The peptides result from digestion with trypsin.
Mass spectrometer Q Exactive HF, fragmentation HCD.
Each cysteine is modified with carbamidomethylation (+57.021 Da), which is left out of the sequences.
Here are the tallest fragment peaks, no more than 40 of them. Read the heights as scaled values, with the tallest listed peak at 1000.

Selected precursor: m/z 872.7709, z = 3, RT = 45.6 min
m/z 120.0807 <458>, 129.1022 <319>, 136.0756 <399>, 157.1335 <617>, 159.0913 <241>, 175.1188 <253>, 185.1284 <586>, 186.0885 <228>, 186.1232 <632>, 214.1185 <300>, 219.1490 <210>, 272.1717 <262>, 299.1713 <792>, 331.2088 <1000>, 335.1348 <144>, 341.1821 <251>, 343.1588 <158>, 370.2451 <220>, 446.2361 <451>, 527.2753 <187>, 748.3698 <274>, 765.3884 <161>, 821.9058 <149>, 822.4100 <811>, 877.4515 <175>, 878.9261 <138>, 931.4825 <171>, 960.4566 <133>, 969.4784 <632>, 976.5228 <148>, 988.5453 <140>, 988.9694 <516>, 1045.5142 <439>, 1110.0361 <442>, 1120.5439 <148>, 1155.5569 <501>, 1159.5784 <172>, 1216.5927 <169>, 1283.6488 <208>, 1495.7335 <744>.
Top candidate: IANVELGYNFPDKWFGGYVN(+0.98)GVR (0.99)
Matched intensity: 85%
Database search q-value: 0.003
Observed mass: 2615.291 Da
Order taken from the database: I1-A2, P11-D12, G17-V19, G21-V22
Peak assignments: imm F = 120.0807, imm Y = 136.0756, a2 = 157.1335, imm W = 159.0913, y1 = 175.1188, b2 = 185.1284, int(AN) = 186.0885, int(NV-CO) = 186.1232, int(NV) = 214.1185, b3 = 299.1713, y3 = 331.2088, int(GYN) = 335.1348, int(PDK) = 341.1821, int(NVE) = 343.1588, y4 = 446.2361, y13++ = 748.3698, y7 = 765.3884, y14++ = 821.9058, y8 = 822.4100, y15++ = 878.9261, y16++ = 960.4566, y9 = 969.4784, y17++ = 988.9694, y18++ = 1045.5142, y19++ = 1110.0361, y10 = 1155.5569, y21++ = 1216.5927, y11 = 1283.6488, y13 = 1495.7335